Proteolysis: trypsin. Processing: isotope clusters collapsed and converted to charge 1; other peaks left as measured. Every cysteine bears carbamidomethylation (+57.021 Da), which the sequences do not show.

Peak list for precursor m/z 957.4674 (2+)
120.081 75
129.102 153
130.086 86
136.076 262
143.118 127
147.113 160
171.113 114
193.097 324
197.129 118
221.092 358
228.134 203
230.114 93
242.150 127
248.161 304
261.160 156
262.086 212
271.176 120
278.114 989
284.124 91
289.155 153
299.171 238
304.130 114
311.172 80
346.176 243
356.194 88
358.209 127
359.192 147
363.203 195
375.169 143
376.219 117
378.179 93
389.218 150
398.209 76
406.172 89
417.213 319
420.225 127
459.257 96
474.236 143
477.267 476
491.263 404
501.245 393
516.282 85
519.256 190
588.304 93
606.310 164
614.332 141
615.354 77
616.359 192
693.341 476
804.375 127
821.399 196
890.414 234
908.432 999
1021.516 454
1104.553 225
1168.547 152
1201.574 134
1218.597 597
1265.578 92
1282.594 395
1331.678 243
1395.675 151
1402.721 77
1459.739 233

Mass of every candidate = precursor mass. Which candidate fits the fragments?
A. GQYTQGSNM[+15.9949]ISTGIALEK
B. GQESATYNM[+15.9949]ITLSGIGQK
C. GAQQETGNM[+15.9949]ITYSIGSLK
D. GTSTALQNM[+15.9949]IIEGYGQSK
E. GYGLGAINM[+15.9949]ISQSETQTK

Answer: E

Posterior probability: 99%
Labelled peaks:
147.113	y1
248.161	y2
376.219	y3
477.267	y4
606.310	y5
693.341	y6
821.399	y7
908.432	y8
1021.516	y9
1168.547	y10
1282.594	y11
1395.675	y12
221.092	b2
278.114	b3
519.256	b6
129.102	y1-18
130.086	y1-17
358.209	y3-18
359.192	y3-17
459.257	y4-18
588.304	y5-18
804.375	y7-17
890.414	y8-18
1104.553	y10-64
1218.597	y11-64
1265.578	y11-17
1331.678	y12-64
1402.721	y13-64
1459.739	y14-64
501.245	b6-18
614.332	b7-18
193.097	a2
491.263	a6
143.118	internal-GL-28
171.113	internal-GL
228.134	internal-IN
230.114	internal-TQ
242.150	internal-LGA
262.086	internal-NM[+15.9949]
299.171	internal-AIN
356.194	internal-GAIN
375.169	internal-INM[+15.9949]
136.076	Imm-Y